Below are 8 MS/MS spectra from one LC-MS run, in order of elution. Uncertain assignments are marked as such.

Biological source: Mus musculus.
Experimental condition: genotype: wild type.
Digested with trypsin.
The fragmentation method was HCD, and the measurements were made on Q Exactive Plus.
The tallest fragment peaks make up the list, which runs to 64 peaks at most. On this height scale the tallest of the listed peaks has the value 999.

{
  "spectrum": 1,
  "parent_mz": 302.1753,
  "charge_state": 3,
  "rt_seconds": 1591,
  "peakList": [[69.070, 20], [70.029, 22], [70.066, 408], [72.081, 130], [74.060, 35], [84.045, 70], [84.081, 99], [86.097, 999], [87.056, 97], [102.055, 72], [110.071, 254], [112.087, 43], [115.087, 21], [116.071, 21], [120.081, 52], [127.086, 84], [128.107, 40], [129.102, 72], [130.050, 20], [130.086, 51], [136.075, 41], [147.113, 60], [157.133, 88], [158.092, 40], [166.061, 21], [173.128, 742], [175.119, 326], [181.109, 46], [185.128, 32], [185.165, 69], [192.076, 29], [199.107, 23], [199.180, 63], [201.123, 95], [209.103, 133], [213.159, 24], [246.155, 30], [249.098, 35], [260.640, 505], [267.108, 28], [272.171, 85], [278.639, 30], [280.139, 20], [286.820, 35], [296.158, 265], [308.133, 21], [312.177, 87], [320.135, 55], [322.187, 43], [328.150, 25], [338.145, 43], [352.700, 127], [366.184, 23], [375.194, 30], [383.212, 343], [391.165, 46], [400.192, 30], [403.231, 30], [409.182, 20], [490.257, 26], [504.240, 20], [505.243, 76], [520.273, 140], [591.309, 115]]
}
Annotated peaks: imm. L/I at 86.097, imm. H at 110.071, imm. R-NH3 at 112.087, int IA-CO at 157.133, y1-NH3 at 158.092, a2 at 173.128, y1 at 175.119, int AH-CO at 181.109, int IA at 185.128, b2 at 201.123, int AH at 209.103, y4(2+) at 260.640, int AHA at 280.139, y5(2+) at 296.158, y2 at 312.177, int IAH at 322.187, y6(2+) at 352.700, y3-NH3 at 366.184, y3 at 383.212, y4 at 520.273, y5 at 591.309
Rank 1: SLIAHAHR
Est. probability: 99%
Other possibilities: none
Chemical formula: C39H65N15O10 | Backbone bonds with an ion: 6 of 7 | Observed mass: 903.504 Da

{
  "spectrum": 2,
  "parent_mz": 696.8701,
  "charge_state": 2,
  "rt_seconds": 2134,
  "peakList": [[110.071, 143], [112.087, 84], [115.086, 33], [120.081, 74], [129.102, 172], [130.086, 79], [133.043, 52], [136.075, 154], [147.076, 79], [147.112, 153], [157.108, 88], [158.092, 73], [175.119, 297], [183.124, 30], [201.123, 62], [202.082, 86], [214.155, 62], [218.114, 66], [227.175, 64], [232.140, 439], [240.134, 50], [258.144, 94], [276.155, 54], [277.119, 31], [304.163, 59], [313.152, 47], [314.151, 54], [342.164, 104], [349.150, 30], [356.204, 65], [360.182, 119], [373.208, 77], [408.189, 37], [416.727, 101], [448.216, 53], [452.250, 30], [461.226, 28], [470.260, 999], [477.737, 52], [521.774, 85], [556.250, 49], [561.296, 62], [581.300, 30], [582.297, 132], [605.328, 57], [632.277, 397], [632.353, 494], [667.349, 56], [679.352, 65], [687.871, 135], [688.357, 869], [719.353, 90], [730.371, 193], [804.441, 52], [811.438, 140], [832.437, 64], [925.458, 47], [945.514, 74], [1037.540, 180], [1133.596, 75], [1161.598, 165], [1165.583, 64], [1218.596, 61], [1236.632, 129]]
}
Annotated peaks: imm. H at 110.071, imm. R-NH3 at 112.087, y1-H2O at 157.108, y1-NH3 at 158.092, y1 at 175.119, int IS at 201.123, int II at 227.175, y2 at 232.140, b3 at 356.204, b6(2+) at 360.182, b7(2+) at 416.727, y4 at 448.216, y5 at 561.296, b10(2+) at 581.300, b5 at 582.297, prec-H2O(2+) at 687.871, prec-NH3(2+) at 688.357, b6 at 719.353, a7 at 804.441, y7 at 811.438, b7 at 832.437, b8 at 945.514, y9 at 1037.540, a10 at 1133.596, b10 at 1161.598, y10 at 1165.583, y11 at 1236.632
Rank 1: RAQPEHIISEGR
Est. probability: 99%
Other possibilities: none
Chemical formula: C58H97N21O19 | Backbone bonds with an ion: 9 of 11 | Observed mass: 1391.726 Da

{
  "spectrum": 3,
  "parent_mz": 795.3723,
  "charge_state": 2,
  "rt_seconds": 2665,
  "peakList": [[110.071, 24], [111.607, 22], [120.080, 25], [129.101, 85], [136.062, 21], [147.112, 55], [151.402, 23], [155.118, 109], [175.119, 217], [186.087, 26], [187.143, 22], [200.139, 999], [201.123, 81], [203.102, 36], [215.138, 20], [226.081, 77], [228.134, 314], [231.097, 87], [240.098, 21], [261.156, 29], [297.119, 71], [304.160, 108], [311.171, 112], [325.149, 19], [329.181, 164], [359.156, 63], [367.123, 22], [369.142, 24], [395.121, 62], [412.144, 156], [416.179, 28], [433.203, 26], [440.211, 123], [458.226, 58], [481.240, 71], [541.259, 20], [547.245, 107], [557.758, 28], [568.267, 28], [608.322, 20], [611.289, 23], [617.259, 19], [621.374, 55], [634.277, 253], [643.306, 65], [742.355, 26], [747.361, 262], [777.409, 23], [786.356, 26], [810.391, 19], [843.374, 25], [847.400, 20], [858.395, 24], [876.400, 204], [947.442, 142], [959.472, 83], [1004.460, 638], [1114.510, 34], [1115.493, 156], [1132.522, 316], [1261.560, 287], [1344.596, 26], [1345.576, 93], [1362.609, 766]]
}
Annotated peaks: y1 at 175.119, int QG at 186.087, a2 at 200.139, int VT at 201.123, int TE-CO at 203.102, b2 at 228.134, int TE at 231.097, y2 at 304.160, b3-H2O at 311.171, b3 at 329.181, int TEQ at 359.156, y3-NH3 at 416.179, y3 at 433.203, b4-H2O at 440.211, b4 at 458.226, y4 at 547.245, y10-H2O(2+) at 557.758, b5-H2O at 568.267, y5 at 634.277, b6 at 643.306, y6 at 747.361, b8 at 843.374, y7-H2O at 858.395, y7 at 876.400, y8 at 947.442, y9 at 1004.460, y10-H2O at 1114.510, y10-NH3 at 1115.493, y10 at 1132.522, y11 at 1261.560, y12-H2O at 1344.596, y12-NH3 at 1345.576, y12 at 1362.609
Rank 1: [+57.0215]-AVTEQGAELSNEER
Est. probability: 65%
Other possibilities: none
Observed mass: 1588.730 Da

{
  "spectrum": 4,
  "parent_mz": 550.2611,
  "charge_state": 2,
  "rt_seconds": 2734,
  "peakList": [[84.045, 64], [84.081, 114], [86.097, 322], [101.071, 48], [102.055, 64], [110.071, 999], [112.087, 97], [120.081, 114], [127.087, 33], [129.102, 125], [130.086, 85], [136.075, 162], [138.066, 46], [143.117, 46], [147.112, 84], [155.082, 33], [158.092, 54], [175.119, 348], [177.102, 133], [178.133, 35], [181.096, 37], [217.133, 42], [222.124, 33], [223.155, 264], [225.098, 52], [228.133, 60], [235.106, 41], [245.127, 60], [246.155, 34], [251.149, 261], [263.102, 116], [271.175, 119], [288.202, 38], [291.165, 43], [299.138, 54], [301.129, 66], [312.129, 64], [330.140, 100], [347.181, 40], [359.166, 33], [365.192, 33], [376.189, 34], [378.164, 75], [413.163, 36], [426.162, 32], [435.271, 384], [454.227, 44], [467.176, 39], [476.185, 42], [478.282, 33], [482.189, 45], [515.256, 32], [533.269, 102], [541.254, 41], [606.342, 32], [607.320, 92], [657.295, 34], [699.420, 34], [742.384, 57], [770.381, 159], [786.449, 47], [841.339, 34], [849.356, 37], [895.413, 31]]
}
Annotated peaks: imm. E-H2O at 84.045, imm. L/I at 86.097, imm. E at 102.055, imm. H at 110.071, imm. Y at 136.075, a2 at 223.155, int HS at 225.098, int LN at 228.133, b2 at 251.149, int YH at 301.129, y3-H2O at 312.129, y3 at 330.140, b3-H2O at 347.181, y6-H2O(2+) at 359.166, b3 at 365.192, b7(2+) at 454.227, prec-H2O(2+) at 541.254, b5 at 607.320, a6 at 742.384, b6 at 770.381
Rank 1: HLNLEYHSS
Est. probability: 99%
Other possibilities: none
Chemical formula: C48H70N14O16 | Backbone bonds with an ion: 5 of 8 | Observed mass: 1098.508 Da

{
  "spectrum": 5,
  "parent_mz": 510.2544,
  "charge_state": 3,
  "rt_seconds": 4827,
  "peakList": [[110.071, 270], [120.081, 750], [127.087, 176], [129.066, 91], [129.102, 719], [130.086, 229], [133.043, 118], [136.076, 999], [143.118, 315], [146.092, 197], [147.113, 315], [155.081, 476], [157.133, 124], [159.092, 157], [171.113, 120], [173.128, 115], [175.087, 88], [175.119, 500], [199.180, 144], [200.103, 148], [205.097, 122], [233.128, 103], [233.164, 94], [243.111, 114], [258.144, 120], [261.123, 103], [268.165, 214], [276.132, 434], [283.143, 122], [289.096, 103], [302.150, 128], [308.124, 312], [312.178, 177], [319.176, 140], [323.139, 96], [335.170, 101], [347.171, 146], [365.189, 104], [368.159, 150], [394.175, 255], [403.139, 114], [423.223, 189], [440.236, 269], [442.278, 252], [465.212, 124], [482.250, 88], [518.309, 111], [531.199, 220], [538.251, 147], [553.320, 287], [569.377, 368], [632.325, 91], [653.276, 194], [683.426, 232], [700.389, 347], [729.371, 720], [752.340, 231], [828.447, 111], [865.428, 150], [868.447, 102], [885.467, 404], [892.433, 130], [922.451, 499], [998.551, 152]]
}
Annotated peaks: imm. H at 110.071, imm. F at 120.081, b1 at 129.066, imm. C(cam) at 133.043, y1 at 175.119, b2 at 289.096, y2 at 312.178, b3 at 403.139, y3 at 440.236, b4 at 531.199, y4 at 553.320, y5 at 700.389, y6 at 828.447, y7-NH3 at 868.447, y7 at 885.467, y8 at 998.551
Rank 1: [+57.0215]-AC[+57.0215]NQLGQFLQHR
Est. probability: 90%
Other possibilities: none
Chemical formula: C64H101N23O19S | Backbone bonds with an ion: 11 of 11 | Observed mass: 1527.741 Da

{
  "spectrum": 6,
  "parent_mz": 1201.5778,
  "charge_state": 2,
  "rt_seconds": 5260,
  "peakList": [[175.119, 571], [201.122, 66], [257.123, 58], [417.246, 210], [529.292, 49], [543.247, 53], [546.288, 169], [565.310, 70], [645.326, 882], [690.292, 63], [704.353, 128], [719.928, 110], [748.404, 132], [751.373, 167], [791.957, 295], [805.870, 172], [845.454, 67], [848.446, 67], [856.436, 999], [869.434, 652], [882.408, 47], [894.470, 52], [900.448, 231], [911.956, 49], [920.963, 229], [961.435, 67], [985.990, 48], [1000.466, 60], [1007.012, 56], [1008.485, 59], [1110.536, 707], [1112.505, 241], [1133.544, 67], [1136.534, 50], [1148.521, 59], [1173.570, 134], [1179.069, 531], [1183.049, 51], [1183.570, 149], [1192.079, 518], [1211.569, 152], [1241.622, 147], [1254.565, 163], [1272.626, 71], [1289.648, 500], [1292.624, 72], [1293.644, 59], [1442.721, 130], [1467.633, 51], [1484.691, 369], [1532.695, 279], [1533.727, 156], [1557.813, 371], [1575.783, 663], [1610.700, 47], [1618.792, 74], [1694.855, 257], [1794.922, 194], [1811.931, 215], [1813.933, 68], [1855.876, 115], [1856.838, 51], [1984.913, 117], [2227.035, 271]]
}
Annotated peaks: y1 at 175.119, b2 at 201.122, y3 at 417.246, b6-H2O at 543.247, y4 at 546.288, y10(2+) at 645.326, b7 at 690.292, y12(2+) at 751.373, y14(2+) at 856.436, y7 at 869.434, b9-H2O at 882.408, y15-H2O(2+) at 911.956, y15(2+) at 920.963, b11 at 1112.505, prec-H2O(2+) at 1192.079, y10-NH3 at 1272.626, y10 at 1289.648, y12-NH3 at 1484.691, y14-NH3 at 1694.855, b17 at 1855.876, b18 at 1984.913, b20 at 2227.035
Rank 1: TVSGSEEPLPDTYRPPEELER with an M+1 precursor
Est. probability: 90%
Other possibilities: none
Chemical formula: C103H161N27O39 | Backbone bonds with an ion: 9 of 20 | Observed mass: 2401.141 Da (M+1 peak)

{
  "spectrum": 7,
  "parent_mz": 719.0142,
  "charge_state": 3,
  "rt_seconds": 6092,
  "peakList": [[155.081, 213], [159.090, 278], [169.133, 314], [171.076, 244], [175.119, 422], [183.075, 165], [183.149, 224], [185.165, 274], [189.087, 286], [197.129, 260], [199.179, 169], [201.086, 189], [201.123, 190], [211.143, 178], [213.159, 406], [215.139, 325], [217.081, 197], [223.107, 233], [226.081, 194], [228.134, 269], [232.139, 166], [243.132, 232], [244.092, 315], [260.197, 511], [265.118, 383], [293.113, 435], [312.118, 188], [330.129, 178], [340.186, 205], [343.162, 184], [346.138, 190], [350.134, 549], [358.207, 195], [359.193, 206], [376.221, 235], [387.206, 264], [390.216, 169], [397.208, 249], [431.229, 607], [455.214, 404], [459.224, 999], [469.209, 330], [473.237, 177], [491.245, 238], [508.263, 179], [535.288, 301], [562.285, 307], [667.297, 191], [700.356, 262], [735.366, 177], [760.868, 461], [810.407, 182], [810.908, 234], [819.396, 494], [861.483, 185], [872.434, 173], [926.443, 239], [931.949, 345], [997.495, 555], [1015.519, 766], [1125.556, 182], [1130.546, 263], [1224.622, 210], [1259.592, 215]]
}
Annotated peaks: b2-H2O at 183.075, b2 at 201.086, b3-H2O at 312.118, b3 at 330.129, y9(2+) at 508.263, y13(2+) at 735.366, y7 at 819.396, y9 at 1015.519, y10 at 1130.546, y11 at 1259.592
Rank 1: Q[+0.9840]AEIENPLEDPVTGDYVHK
Est. probability: 85%
Other possibilities: none
Chemical formula: C94H143N23O35 | Backbone bonds with an ion: 7 of 18 | Observed mass: 2154.021 Da

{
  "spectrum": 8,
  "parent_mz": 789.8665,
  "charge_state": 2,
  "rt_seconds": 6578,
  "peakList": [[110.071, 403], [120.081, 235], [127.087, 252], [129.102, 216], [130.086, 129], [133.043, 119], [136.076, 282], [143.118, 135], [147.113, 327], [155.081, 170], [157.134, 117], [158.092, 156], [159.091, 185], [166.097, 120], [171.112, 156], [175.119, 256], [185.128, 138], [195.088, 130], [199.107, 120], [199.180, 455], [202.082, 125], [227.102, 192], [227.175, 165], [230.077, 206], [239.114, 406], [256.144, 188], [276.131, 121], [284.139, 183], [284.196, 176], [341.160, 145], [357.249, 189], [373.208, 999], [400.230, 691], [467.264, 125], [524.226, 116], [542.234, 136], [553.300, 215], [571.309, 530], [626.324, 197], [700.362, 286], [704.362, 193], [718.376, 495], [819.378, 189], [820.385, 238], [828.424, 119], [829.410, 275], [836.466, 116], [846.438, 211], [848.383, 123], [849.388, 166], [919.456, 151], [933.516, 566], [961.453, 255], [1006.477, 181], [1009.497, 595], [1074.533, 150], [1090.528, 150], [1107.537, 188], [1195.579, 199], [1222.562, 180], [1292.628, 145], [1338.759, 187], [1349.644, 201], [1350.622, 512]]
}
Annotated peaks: imm. F at 120.081, y1-H2O at 129.102, y1-NH3 at 130.086, imm. Y at 136.076, y1 at 147.113, imm. W at 159.091, a2 at 202.082, b2 at 230.077, int GPW at 341.160, y3 at 373.208, y5-H2O at 553.300, y5 at 571.309, y6-H2O at 700.362, y6 at 718.376, int PWYQFP at 819.378, y7-H2O at 828.424, y7-NH3 at 829.410, y7 at 846.438, y8 at 1009.497, y9 at 1195.579, y10 at 1292.628, y11 at 1349.644
Rank 1: [+57.0215]-GDGPWYQFPTPEK
Est. probability: 70%
Other possibilities: none
Observed mass: 1577.718 Da